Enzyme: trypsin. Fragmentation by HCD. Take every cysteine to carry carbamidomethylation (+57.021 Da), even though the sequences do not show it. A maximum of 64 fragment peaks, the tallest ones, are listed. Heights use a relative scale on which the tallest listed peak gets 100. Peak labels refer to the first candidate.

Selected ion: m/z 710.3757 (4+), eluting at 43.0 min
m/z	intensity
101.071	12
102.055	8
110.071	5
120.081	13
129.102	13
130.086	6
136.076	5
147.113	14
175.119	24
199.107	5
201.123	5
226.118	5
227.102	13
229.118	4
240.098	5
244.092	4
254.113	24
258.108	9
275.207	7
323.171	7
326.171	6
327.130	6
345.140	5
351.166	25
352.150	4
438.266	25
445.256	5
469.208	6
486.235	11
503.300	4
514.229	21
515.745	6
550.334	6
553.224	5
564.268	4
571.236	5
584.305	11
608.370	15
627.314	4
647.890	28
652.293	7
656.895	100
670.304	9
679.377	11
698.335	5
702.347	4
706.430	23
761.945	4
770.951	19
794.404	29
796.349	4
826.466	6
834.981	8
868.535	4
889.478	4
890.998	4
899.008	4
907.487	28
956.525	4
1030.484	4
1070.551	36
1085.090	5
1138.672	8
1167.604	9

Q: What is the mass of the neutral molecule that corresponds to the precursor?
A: 2837.474 Da, where the mass equals 4 times (m/z − 1.00728).

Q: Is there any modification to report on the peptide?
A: None to report.

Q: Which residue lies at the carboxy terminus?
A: The residue is arginine (R).

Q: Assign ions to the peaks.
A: 175.119 y1 +R | 868.535 y7 | 503.300 y8^2+ +H | 608.370 y10^2+ +PL | 656.895 y11^2+ +P | 438.266 y11^3+ | 706.430 y12^2+ +V | 770.951 y13^2+ +E | 834.981 y14^2+ +Q | 899.008 y15^2+ +Q | 956.525 y16^2+ +D | 1085.090 y19^2+ +GSL | 258.108 b3 +EGA | 345.140 b4 +S | 571.236 b6 +PE | 670.304 b7 +V | 647.890 y11-H2O^2+ | 761.945 y13-H2O^2+ | 826.466 y14-NH3^2+ | 240.098 b3-H2O | 327.130 b4-H2O | 553.224 b6-H2O | 652.293 b7-H2O | 796.349 b9-H2O | 102.055 a1 | 199.107 int(PE-CO) | 201.123 int(SL) | 227.102 int(PE) | 229.118 int(EV) | 244.092 int(DQ) | 326.171 int(PEV) | 445.256 int(PPLH) | 101.071 immonium Q | 110.071 immonium H

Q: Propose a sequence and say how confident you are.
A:
* EGASPEVGSLDQQEVPPLHPVIRLDR 99%

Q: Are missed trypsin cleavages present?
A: It contains 1, located after R23.